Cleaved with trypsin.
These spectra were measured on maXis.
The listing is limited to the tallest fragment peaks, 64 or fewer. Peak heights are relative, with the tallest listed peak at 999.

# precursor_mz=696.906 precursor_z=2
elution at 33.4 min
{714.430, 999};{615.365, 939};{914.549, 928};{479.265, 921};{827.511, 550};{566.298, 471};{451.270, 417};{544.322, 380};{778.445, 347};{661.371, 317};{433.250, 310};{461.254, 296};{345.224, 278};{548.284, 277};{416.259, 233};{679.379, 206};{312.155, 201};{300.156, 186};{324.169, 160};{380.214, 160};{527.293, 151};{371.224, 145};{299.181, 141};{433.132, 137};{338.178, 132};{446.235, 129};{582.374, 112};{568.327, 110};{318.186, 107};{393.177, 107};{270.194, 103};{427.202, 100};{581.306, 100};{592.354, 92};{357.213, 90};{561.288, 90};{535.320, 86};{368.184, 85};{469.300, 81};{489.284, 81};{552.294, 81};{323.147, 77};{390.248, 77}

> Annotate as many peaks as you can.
[(324.169, "int. VHS"), (345.224, "y(3)"), (416.259, "y(4)"), (451.270, "a(4)"), (461.254, "b(4)-H2O"), (479.265, "b(4)"), (489.284, "b(9)++"), (527.293, "y(5)-NH3"), (544.322, "y(5)"), (548.284, "b(5)-H2O"), (566.298, "b(5)"), (615.365, "y(6)"), (661.371, "b(6)-H2O"), (679.379, "b(6)"), (714.430, "y(7)"), (778.445, "b(7)"), (827.511, "y(8)"), (914.549, "y(9)")]

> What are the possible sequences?
EIVHSIVAQAVAR
Probability: 0.99
Could also be: -